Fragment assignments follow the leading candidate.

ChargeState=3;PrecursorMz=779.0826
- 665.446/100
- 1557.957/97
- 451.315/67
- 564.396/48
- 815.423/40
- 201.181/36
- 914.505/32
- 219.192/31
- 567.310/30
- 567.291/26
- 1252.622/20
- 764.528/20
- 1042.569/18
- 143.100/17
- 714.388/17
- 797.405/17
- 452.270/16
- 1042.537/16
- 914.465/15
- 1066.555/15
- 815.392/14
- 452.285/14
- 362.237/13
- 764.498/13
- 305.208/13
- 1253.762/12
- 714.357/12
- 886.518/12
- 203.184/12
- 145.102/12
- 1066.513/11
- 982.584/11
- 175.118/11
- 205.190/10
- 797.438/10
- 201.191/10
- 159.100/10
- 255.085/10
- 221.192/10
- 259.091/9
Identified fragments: 451.315 y1 | 452.285 b1 | 564.396 y2 | 567.310 b2 | 665.446 y3 | 714.388 b3 | 764.528 y4 | 797.405 b4-H2O | 815.423 b4 | 914.505 b5 | 1042.537 b6
Rank 1: (+304.21)-FDFTVQNDGDQVTLK(+304.21), near certain
Modified residues: an iTRAQ 8-plex tag on the N-terminus and an iTRAQ 8-plex tag on K15
Chemical formula: C90[13C]14H163N25[15N]2O33
Precursor error: -2.5 ppm
Intensity explained: 44%
Cleavages seen: 10 of 14
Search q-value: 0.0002
Measured neutral mass: 2334.226 Da
Stretches of unproven order: N7-Q11

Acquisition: Derived from Arachis hypogaea. The sample: run type: fraction series; material: shell; extract: high-pH reversed-phase peptide fraction; itraq channels: mixed treatment conditions. The proteins underwent trypsin digestion. Spectra were acquired on TripleTOF 5600.